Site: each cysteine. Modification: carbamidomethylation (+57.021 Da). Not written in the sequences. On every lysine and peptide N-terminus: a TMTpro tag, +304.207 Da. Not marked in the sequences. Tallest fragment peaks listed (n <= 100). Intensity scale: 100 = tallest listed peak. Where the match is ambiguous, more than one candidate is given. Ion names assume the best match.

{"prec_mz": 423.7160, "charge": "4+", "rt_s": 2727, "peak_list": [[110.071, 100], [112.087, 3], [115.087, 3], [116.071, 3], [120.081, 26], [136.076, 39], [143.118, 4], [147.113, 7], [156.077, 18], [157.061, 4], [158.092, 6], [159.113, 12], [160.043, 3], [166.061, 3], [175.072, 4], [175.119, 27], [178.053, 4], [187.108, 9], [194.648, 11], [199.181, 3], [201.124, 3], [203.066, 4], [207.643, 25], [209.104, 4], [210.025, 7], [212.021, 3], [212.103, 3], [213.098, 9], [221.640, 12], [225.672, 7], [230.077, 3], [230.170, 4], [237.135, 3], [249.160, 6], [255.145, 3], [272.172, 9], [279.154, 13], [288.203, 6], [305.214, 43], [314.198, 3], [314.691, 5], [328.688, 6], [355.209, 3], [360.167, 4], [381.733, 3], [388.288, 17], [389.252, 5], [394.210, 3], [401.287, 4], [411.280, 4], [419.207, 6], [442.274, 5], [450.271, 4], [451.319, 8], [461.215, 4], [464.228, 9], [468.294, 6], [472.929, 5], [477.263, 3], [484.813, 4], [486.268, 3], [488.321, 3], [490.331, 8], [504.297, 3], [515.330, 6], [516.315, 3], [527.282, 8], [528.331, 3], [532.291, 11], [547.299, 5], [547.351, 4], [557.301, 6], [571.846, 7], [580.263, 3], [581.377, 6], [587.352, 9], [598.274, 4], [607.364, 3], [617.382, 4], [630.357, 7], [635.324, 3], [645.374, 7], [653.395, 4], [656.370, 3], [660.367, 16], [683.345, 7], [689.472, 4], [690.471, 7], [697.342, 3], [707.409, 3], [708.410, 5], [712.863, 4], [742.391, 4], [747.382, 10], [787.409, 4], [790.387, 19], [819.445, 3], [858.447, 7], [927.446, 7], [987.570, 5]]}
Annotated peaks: y1 156.08, y2 213.10, y3 360.17, y4 461.22, y5 598.27, y6 697.34, b1 442.27, b1++ 221.64, b2 557.30, b2++ 279.15, b3 656.37, b3++ 328.69, b4 787.41, b4++ 394.21, b5 858.45, y5-H2O 580.26, imm H 110.07, imm F 120.08, whole tag 305.21
Proposed sequence: HDVMAHVHTFGH
P(correct): 0.99
Molecular formula: C69[13C]7H111N21[15N]2O19S
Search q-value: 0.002
Peptide ends: one end was not made by the enzyme
Order taken from the database: none

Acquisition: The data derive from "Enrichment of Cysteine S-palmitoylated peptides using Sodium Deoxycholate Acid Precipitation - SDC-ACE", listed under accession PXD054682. Species listed for the study: Acyrthosiphon pisum and Mus musculus. Sample details: material: tissue membrane protein fraction (pooled TMT mix of six tissues); tmt channels: kidney, heart, brain, liver, brown adipose tissue, white adipose tissue (2 replicates each), tissue mixture; extract: SDC-ACE enriched de-palmitoylated peptides; method: TMTpro labelling, high pH RP fractionation, Orbitrap Exploris 480, HCD; fraction: high pH fraction 04. Proteolysis was carried out with trypsin. Spectra were acquired by HCD fragmentation.